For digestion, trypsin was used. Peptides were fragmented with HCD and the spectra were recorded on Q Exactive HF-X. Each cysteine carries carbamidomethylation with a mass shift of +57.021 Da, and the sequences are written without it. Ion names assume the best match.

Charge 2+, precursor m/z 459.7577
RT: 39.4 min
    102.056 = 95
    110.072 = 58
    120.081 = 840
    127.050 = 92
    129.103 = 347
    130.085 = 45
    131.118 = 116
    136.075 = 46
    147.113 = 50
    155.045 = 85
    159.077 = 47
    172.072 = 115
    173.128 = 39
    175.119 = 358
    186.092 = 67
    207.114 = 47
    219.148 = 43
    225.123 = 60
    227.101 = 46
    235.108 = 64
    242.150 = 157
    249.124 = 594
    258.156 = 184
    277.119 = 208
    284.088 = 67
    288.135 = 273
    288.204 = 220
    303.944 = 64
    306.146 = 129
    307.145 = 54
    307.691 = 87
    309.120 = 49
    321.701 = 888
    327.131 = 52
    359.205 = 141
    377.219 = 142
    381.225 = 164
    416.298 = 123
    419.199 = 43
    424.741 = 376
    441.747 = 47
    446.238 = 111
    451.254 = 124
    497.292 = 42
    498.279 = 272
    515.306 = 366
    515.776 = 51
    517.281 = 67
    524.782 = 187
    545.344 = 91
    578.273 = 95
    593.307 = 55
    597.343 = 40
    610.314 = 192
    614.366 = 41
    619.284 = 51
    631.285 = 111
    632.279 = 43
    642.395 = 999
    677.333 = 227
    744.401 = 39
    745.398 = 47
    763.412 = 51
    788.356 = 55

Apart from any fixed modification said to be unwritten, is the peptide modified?
No, nothing to report.

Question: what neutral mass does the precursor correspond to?
It comes to 917.501 Da, via (m/z − 1.00728) × 2.

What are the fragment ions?
102.056: imm(E), 120.081: imm(F), 175.119: y1+, 227.101: EP internal, 249.124: a2+, 277.119: b2+, 288.204: y2+, 321.701: y5++, 377.219: y6-H2O++, 416.298: y3+, 545.344: y4+, 642.395: y5+, 744.401: b6+

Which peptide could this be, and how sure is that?
FEPEKLR, very strong, 98%

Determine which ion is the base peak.
The ion y5+ gives the peak at m/z 642.395; it corresponds to the last 5 residues (PEKLR), charge 1+.